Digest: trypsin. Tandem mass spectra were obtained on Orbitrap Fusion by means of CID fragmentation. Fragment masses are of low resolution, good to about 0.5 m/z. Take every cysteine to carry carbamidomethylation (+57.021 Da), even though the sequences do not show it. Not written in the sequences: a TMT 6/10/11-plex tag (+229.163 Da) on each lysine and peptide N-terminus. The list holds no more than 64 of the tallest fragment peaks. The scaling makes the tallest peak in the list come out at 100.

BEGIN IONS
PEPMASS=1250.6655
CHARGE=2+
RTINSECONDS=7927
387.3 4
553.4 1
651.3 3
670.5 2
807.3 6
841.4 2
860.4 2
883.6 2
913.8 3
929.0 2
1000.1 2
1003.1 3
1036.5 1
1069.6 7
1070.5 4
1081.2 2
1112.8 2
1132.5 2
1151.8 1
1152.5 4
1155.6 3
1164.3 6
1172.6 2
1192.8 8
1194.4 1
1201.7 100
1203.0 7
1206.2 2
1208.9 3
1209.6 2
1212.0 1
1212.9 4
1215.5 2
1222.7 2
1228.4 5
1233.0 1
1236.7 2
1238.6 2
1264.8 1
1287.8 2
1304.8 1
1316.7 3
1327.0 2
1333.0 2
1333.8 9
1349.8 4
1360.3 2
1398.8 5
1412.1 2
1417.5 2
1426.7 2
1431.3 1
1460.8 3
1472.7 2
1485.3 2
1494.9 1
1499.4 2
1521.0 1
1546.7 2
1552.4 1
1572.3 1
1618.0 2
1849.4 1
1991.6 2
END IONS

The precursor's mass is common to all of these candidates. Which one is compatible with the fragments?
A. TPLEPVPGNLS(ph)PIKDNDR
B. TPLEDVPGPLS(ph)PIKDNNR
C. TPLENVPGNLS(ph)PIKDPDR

(C)

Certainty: confident
Fragment matches: 387.3 y3; 1069.6 y7; 1349.8 y9; 1618.0 y12; 883.6 b6; 1264.8 b10; 841.4 y5-H2O; 1333.8 b11-H3PO4; 1201.7 precursor-H3PO4²⁺; 1070.5 y7 M+1